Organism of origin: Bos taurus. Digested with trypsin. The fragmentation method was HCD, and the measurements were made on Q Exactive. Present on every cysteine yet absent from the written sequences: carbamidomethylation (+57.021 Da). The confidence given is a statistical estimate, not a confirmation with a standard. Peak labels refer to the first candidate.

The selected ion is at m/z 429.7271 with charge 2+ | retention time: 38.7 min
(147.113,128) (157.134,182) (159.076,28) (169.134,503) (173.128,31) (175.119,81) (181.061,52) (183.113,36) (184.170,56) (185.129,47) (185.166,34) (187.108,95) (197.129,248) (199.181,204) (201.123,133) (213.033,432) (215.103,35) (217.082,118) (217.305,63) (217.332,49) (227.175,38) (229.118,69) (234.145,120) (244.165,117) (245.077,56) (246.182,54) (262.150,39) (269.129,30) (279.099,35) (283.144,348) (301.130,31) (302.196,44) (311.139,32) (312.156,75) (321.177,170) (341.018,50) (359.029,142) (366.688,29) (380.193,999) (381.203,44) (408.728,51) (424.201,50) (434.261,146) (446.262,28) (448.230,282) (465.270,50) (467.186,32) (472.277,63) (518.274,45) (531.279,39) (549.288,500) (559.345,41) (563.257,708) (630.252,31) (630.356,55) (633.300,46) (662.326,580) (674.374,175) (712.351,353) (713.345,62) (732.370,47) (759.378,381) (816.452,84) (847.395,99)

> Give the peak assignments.
y1 +R (175.12), y2 +S (262.15), y3 +W (448.23), y4 +D (563.26), y5 +V (662.33), y6 +P (759.38), y6(2+) (380.19), b2 +VP (197.13), a2 (169.13), int VD-CO (187.11), int VD (215.10), int PVD (312.16)

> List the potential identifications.
VPVDWSR
Probability: 0.99
Runners-up: n/a
Looks chimeric with: FYDLSSK (2+, m/z 430.21): y1 (147.11), y2 (234.15), b2 (311.14), y3 (321.18), y4 (434.26), y5 (549.29), y6 (712.35)